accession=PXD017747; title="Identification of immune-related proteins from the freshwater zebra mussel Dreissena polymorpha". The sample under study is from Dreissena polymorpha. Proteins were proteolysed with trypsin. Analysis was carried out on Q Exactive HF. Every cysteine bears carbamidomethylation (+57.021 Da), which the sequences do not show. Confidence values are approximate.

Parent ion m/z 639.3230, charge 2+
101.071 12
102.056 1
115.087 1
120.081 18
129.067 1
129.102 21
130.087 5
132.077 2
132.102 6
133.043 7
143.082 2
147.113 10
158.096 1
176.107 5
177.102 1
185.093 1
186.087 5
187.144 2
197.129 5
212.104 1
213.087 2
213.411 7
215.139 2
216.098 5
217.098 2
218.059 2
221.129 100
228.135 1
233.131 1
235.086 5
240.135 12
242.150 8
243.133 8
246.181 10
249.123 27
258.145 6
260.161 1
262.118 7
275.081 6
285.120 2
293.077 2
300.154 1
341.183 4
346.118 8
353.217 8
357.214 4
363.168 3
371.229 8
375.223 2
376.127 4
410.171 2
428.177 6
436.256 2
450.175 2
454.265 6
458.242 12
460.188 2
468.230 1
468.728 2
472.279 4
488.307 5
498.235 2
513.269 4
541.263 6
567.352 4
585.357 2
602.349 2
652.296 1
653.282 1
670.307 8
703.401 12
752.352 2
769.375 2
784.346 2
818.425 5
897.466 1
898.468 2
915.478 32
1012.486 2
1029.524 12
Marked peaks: 147.113 = y1 +K | 246.181 = y2 +V | 375.223 = y3 +E | 488.307 = y4 +L | 602.349 = y5 +N | 703.401 = y6 +T | 818.425 = y7 +D | 915.478 = y8 +P | 458.242 = y8^2+ | 1029.524 = y9 +N | 249.123 = b2 +TF | 363.168 = b3 +N | 129.102 = y1-H2O | 130.087 = y1-NH3 | 357.214 = y3-H2O | 897.466 = y8-H2O | 1012.486 = y9-NH3 | 221.129 = a2 | 185.093 = PD-CO internal | 212.104 = NP internal | 213.087 = PD internal | 215.139 = LE-CO internal | 216.098 = TN internal | 228.135 = NL internal | 243.133 = LE internal | 262.118 = FN internal | 428.177 = NPDT internal | 541.263 = PDTNL internal | 670.307 = PDTNLE internal | 102.056 = imm E | 120.081 = imm F | 898.468 = y8-H2O isotope
Leading candidate: TFNPDTNLEVK
Certainty: 0.99
Modified residues: none
Formula: C56H88N14O20
Theoretical neutral mass: 1276.6299 Da
Bonds covered: 9 of 10
Source protein: Uncharacterized protein (DPMN_187128, A0A9D4DMR7)
Location: 523-533
Species: Dreissena polymorpha